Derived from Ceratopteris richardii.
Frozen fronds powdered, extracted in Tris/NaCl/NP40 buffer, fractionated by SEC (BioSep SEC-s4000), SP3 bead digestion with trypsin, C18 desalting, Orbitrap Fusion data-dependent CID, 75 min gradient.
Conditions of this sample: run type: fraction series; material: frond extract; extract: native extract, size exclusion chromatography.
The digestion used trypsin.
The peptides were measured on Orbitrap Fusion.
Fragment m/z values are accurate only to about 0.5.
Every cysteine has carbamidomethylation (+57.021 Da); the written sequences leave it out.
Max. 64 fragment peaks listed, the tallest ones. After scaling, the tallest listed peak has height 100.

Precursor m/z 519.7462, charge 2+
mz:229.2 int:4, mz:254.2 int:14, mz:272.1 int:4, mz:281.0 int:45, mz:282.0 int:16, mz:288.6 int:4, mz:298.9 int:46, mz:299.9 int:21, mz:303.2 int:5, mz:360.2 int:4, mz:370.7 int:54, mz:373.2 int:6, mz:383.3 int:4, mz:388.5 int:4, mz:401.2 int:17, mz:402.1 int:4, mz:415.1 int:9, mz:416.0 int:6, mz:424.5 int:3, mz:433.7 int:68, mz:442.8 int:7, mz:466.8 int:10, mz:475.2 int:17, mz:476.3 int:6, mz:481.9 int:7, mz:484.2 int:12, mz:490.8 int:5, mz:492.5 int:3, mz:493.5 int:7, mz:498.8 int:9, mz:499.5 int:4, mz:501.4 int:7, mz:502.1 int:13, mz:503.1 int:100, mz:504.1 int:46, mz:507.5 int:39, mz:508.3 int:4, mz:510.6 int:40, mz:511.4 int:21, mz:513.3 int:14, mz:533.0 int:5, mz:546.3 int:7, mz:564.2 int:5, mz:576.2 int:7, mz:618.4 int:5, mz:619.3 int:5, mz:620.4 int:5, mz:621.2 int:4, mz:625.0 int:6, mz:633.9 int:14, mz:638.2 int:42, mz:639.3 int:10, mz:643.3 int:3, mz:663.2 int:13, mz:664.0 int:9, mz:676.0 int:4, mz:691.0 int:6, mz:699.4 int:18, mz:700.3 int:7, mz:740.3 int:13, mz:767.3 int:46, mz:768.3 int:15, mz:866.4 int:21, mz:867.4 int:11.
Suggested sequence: ATVEYDNAR (prob. 99%)
Chemical formula: C43H67N13O17
Calculated monoisotopic mass: 1037.4778 Da
Precursor mass error: +0.1 ppm
Explained intensity: 35%
From protein: Uncharacterized protein (KP509_01G061000, A0A8T2VDJ4)
Position in protein: 273-281
Peak identities: b3-H2O 254.2; b3 272.1; y3 360.2; b4 401.2; b4 isotope 402.1; y7^2 433.7; y4 475.2; y4 isotope 476.3; y8^2 484.2; precursor-H2O^2 510.6; b5-H2O 546.3; b5 564.2; y5 638.2; y5 isotope 639.3; y6 767.3; y6 isotope 768.3; y7 866.4; y7 isotope 867.4